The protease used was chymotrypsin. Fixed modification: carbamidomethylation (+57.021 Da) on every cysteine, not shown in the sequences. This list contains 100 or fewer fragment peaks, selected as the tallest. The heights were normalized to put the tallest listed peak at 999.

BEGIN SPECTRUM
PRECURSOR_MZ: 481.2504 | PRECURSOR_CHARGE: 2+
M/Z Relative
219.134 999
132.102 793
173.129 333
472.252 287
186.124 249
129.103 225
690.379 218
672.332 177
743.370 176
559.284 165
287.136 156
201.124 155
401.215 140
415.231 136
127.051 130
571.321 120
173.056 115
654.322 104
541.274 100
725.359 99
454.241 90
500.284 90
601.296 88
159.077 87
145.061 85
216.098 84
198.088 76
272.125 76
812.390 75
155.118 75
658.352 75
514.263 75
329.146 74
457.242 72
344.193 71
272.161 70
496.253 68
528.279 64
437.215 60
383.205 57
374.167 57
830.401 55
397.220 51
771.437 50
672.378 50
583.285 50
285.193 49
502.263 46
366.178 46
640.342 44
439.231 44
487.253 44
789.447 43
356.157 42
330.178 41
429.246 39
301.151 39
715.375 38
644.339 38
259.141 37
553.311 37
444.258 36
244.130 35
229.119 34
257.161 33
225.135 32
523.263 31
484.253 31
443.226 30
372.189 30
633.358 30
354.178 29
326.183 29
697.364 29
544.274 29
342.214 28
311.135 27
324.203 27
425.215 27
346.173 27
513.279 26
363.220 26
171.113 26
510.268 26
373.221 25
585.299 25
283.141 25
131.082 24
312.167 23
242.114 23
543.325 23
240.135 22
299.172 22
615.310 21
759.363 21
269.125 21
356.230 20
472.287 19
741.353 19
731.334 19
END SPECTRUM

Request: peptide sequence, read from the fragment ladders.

Precursor record: m/z 481.2504 | charge 2+ | neutral mass 960.486 Da.

Stepping through the y ions from the C-terminus, beginning from water plus a proton (19.018):
y1 132.102: +113.084 = L/I
y2 219.134: +87.032 = S
y? 633.358: +414.224 = residues not identified by this step
y? 690.379: +57.021 = G
y? 789.447: +99.068 = V
From: last y ion; to: whole peptide (MH+); difference: 172.05 = a gap that could be D + G

b ladder, read from the N-terminal end, beginning with a proton (1.007):
b2 173.056: +172.049 = a gap that could be D + G
b3 272.125: +99.069 = V
b4 329.146: +57.021 = G
b5 457.242: +128.096 = K
b6 514.263: +57.021 = G
b7 601.296: +87.033 = S
b8 672.332: +71.036 = A
b9 743.370: +71.038 = A
b10 830.401: +87.031 = S
What is left from the last b ion to MH+ less water: 113.08 = L/I

Reading, N- to C-terminus: {172.049}VGKGSAASL (unresolved stretches are given as masses). Any L could be I.

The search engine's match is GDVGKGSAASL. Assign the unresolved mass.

172.049: GD, 172.048 by calculation
Whole peptide: calculated 960.488 Da, measured 960.486.

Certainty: confident
Ion assignments:
131.08: internal-SA-CO
132.10: y1
145.06: a2
159.08: internal-SA
173.06: b2
186.12: internal-GK
198.09: internal-GSA-H2O
201.12: y2-H2O
216.10: internal-GSA
219.13: y2
244.13: a3
272.13: b3
272.16: y3-H2O
285.19: internal-VGK
287.14: internal-GSAA
301.15: b7^2
311.14: b4-H2O
329.15: b4
330.18: internal-GKGS
342.21: internal-VGKG
344.19: internal-KGSA
372.19: b9^2
429.25: a5
439.23: b5-H2O
457.24: b5
487.25: y6-H2O
496.25: b6-H2O
514.26: b6
583.29: b7-H2O
601.30: b7
633.36: y7
644.34: a8
654.32: b8-H2O
672.33: b8
690.38: y8
715.38: a9
725.36: b9-H2O
743.37: b9
771.44: y9-H2O
789.45: y9
812.39: b10-H2O
830.40: b10